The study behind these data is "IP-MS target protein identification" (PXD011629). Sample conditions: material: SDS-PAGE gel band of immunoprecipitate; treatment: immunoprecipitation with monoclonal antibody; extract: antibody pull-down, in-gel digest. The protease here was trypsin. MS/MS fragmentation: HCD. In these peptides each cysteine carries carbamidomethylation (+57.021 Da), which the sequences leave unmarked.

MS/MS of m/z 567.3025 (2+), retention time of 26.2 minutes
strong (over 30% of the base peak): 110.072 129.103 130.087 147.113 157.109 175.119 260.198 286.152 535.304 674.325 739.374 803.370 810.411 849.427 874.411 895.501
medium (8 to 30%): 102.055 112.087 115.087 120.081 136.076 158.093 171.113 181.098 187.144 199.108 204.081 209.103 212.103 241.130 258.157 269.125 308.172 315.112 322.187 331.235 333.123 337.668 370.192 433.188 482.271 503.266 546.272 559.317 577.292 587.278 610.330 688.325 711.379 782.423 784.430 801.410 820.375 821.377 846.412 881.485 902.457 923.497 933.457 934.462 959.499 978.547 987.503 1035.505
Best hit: RM(+15.99)EIQEAIK - confident
Modifications: oxidation on M2; Elemental formula: C47H84N14O16S; Stretches of unproven order: R1-E3
Fragment assignments: 147.11 = y1; 260.20 = y2; 331.24 = y3; 433.19 = b3; 546.27 = b4; 674.33 = b5; 337.67 = b5(2+); 803.37 = b6; 874.41 = b7; 987.50 = b8; 129.10 = y1-H2O; 130.09 = y1-NH3; 482.27 = b4-CH4SO; 610.33 = b5-CH4SO; 739.37 = b6-CH4SO; 810.41 = b7-CH4SO; 923.50 = b8-CH4SO; 846.41 = a7; 959.50 = a8; 535.30 = p-CH4SO(2+); 102.06 = imm. E; 112.09 = imm. R-NH3